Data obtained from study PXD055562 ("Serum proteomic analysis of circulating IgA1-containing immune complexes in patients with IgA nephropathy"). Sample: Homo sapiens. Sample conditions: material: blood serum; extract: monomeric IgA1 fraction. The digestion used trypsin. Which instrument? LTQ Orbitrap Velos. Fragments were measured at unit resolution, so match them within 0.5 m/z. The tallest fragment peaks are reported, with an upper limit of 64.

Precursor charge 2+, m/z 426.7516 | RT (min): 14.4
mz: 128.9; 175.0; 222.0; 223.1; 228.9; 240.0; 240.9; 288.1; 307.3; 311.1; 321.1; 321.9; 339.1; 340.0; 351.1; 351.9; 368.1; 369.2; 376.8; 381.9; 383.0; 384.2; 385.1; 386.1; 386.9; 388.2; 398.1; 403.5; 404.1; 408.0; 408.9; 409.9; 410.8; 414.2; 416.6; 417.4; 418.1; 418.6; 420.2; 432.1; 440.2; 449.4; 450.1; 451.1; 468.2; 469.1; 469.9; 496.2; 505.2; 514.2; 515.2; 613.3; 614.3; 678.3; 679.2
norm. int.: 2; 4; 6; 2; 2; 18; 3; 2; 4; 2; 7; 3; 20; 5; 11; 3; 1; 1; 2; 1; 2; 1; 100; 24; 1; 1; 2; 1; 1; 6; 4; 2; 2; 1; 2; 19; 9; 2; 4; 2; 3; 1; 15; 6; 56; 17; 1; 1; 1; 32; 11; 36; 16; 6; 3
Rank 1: QLPPLER (medium, 70%) or something unlisted (very low, 30%)
Precursor neutral mass: 851.489 Da
Assigned peaks: y1 (175.0), y4 (514.2), b3 (339.1), b6 (678.3), b3-H2O (321.1), a3 (311.1), y4 M+1 (515.2), b6 M+1 (679.2)